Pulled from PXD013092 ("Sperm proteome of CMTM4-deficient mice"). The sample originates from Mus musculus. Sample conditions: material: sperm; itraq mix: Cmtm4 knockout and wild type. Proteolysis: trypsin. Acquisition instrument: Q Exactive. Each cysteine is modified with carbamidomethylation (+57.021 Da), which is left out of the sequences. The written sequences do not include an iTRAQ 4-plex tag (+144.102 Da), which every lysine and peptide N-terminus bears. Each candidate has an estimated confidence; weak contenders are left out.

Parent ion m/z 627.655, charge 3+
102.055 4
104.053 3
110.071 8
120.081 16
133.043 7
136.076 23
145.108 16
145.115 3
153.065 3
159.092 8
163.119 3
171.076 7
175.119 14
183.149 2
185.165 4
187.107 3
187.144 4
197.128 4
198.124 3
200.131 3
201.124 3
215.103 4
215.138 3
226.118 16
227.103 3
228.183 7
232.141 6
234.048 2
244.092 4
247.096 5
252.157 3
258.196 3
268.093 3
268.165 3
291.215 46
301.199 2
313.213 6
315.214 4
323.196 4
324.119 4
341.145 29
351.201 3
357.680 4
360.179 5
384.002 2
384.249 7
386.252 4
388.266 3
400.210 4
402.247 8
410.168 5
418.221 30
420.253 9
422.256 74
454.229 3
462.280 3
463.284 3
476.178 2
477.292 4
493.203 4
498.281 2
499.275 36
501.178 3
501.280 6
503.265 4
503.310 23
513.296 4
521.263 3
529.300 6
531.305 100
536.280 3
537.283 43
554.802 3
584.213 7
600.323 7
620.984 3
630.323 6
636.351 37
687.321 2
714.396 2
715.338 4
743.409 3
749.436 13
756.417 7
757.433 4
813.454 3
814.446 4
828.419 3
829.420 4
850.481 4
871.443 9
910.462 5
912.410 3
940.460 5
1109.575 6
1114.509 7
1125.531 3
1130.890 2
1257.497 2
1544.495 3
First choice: SWLPQDCTLVDMK
Chance of being right: 99%
Close rivals: none close
Mods: only the fixed ones | Formula: C77[13C]6H133N19[15N]2O24S2 | Share of listed intensity explained: 60% | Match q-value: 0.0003 | From protein: Bifunctional phosphoribosylaminoimidazole carboxylase/phosphoribosylaminoimidazole succinocarboxamide synthetase (Paics, Q9DCL9) | Location: 179-191 | Protein's organism: Mus musculus
Annotation: 104.053 -> imm. M | 133.043 -> imm. C(cam) | 145.108 -> cleaved tag | 159.092 -> imm. W | 187.107 -> internal-VD-28 | 187.144 -> internal-TL-28 | 197.128 -> internal-TL-18 | 198.124 -> internal-PQ-28 | 215.103 -> internal-VD | 215.138 -> internal-TL | 226.118 -> internal-PQ | 232.141 -> b1 | 244.092 -> internal-QD | 291.215 -> y1 | 341.145 -> internal-PQD | 400.210 -> b2-18 | 418.221 -> b2 | 422.256 -> y2 | 454.229 -> internal-LPQD | 501.178 -> internal-PQDC | 503.310 -> a3 | 513.296 -> b3-18 | 531.305 -> b3 | 537.283 -> y3 | 636.351 -> y4 | 749.436 -> y5 | 756.417 -> b5 | 850.481 -> y6 | 871.443 -> b6 | 1114.509 -> b8-18 | 1125.531 -> y8